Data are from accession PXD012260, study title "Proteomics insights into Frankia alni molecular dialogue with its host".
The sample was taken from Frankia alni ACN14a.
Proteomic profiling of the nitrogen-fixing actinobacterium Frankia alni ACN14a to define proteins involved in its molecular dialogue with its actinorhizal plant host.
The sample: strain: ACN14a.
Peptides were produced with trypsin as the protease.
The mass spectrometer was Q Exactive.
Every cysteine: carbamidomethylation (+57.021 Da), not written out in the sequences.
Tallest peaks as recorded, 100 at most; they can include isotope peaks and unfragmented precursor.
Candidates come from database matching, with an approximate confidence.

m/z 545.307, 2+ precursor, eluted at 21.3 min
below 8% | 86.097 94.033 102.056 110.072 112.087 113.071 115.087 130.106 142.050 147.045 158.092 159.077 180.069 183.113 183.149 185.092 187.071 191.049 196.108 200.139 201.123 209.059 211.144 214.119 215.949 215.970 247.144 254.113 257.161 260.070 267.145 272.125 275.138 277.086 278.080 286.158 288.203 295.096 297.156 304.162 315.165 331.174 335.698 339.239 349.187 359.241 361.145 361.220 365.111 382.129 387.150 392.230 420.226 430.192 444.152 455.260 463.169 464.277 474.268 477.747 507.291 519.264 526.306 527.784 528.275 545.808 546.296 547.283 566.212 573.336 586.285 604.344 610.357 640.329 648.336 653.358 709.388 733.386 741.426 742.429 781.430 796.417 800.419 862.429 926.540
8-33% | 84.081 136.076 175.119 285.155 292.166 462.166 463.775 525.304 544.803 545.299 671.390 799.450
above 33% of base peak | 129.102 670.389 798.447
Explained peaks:
175.119,y1
304.162,y2
474.268,y4
573.336,y5
670.389,y6
335.698,y6^2+
741.426,y7
798.447,y8
926.540,y9
463.775,y9^2+
292.166,b2
349.187,b3
420.226,b4
158.092,y1-NH3
653.358,y6-NH3
455.260,y9-NH3^2+
275.138,b2-NH3
331.174,b3-H2O
392.230,a4
257.161,int(KGA)
84.081,immonium K-NH3
86.097,immonium L/I
102.056,immonium E
112.087,immonium R-NH3
136.076,immonium Y
464.277,y9^2+ isotope
671.390,y6 isotope
742.429,y7 isotope
799.450,y8 isotope
Assignment: YKGAPVGLER, 0.99
PTMs: none
Chemical formula: C49H80N14O14
Calculated mass: 1088.5978 Da
Bond coverage: 8 of 9
Source protein: NAD/mycothiol-dependent formaldehyde dehydrogenase (MD-FALDH) (FRAAL2245, Q0RNJ4)
Observed mass: 1088.599 Da
Further peaks fit a co-eluting peptide: EVEEGSVSVR (2+), giving y3 361.220, y6 604.344, y7 733.386, y8 862.429